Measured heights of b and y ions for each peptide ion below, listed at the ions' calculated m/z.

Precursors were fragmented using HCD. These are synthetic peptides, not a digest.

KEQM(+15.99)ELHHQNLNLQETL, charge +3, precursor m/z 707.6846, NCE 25
> 233.150;100 "y2"
> 944.952;85 "b15++"
> 880.431;81 "b14++"
> 816.402;76 "b13++"
> 759.860;59 "b12++"
> 132.102;29 "y1"
> 702.838;20 "b11++"
> 362.192;15 "y3"
> 995.476;11 "b16++"
> 646.296;8 "b10++"
> 490.251;6 "y4"
> 589.275;4 "b9++"
> 912.424;3 "b7"
> 525.245;3 "b8++"
> 662.281;2 "b5"
> 775.365;2 "b6"
> 603.335;1 "y5"
> 1049.483;1 "b8"
> 456.716;1 "b7++"
> 717.378;1 "y6"
> 794.908;1 "y13++"
> 258.145;1 "b2"
> 1177.542;1 "b9"
> 386.203;1 "b3"

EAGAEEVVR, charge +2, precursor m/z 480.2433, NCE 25
> 631.341;100 "y5"
> 502.298;86 "y4"
> 759.400;69 "y7"
> 373.256;43 "y3"
> 274.187;40 "y2"
> 201.087;23 "b2"
> 175.119;18 "y1"
> 258.108;17 "b3"
> 702.378;12 "y6"
> 380.203;12 "y7++"
> 316.174;8 "y5++"
> 351.693;8 "y6++"
> 415.722;5 "y8++"
> 830.437;5 "y8"
> 329.146;4 "b4"
> 458.188;2 "b5"

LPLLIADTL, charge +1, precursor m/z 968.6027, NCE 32
> 324.228;100 "b3"
> 437.312;79 "b4"
> 211.144;36 "b2"
> 550.396;19 "b5"
> 736.460;12 "b7"
> 621.433;7 "b6"
> 837.508;3 "b8"
> 855.519;2 "y8"
> 233.150;2 "y2"
> 532.298;2 "y5"
> 645.382;2 "y6"
> 348.177;1 "y3"
> 419.214;1 "y4"

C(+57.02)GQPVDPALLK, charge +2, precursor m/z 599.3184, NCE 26
> 852.519;100 "y8"
> 346.118;52 "b3"
> 541.371;23 "y5"
> 218.059;12 "b2"
> 656.398;8 "y6"
> 426.763;6 "y8++"
> 260.197;4 "y2"
> 755.466;4 "y7"
> 147.113;3 "y1"
> 657.266;3 "b6"
> 1037.599;2 "y10"
> 542.239;2 "b5"
> 938.440;2 "b9"
> 980.578;2 "y9"
> 490.792;1 "y9++"
> 373.281;1 "y3"
> 1051.524;1 "b10"
> 443.171;1 "b4"
> 825.356;1 "b8"
> 444.318;1 "y4"

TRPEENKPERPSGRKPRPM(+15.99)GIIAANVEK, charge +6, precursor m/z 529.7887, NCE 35
> 147.113;100 "y1"
> 489.267;86 "y4"
> 560.304;66 "y5"
> 276.155;64 "y2"
> 631.341;63 "y6"
> 484.251;44 "b4"
> 613.294;38 "b5"
> 727.337;30 "b6"
> 375.224;29 "y3"
> 848.459;22 "b22+++"
> 667.844;17 "b11++"
> 413.214;16 "b10+++"

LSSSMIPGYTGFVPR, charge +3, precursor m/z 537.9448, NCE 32
> 201.123;100 "b2"
> 993.515;83 "y9"
> 575.330;40 "y5"
> 272.172;37 "y2"
> 676.378;31 "y6"
> 506.228;30 "b5"
> 518.309;29 "y4"
> 371.240;29 "y3"
> 497.261;26 "y9++"
> 896.462;19 "y8"
> 175.119;14 "y1"
> 619.312;11 "b6"
> 619.324;11 "y11++"
> 839.441;8 "y7"
> 375.187;6 "b4"
> 553.803;5 "y10++"

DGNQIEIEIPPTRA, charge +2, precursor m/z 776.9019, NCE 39
> 541.309;100 "y5"
> 1025.563;35 "y9"
> 654.393;24 "y6"
> 415.157;21 "b4"
> 896.520;21 "y8"
> 287.099;21 "b3"
> 783.436;17 "y7"
> 1138.647;14 "y10"
> 444.257;9 "y4"
> 173.056;8 "b2"
> 246.156;4 "y2"
> 528.241;4 "b5"
> 657.284;3 "b6"

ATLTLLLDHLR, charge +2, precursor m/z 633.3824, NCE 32
> 766.457;100 "y6"
> 653.373;73 "y5"
> 980.589;64 "y8"
> 879.541;62 "y7"
> 425.262;42 "y3"
> 540.289;39 "y4"
> 387.224;21 "b4"
> 1093.673;19 "y9"
> 547.340;19 "y9++"
> 490.798;19 "y8++"
> 173.092;18 "b2"
> 175.119;11 "y1"
> 440.274;10 "y7++"
> 383.732;8 "y6++"
> 500.308;7 "b5"
> 597.864;7 "y10++"
> 288.203;6 "y2"
> 286.176;5 "b3"
> 613.392;3 "b6"
> 1091.646;1 "b10"
> 978.562;1 "b9"
> 327.190;1 "y5++"
> 726.476;1 "b7"
> 1194.720;1 "y10"

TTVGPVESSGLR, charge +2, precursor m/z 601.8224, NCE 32
> 901.474;100 "y9"
> 844.452;48 "y8"
> 1000.542;32 "y10"
> 648.331;29 "y6"
> 422.730;26 "y8++"
> 519.289;23 "y5"
> 203.103;21 "b2"
> 747.400;13 "y7"
> 451.241;10 "y9++"
> 432.257;6 "y4"
> 175.119;5 "y1"
> 500.775;2 "y10++"
> 359.193;2 "b4"
> 345.224;2 "y3"
> 302.171;1 "b3"
> 288.203;1 "y2"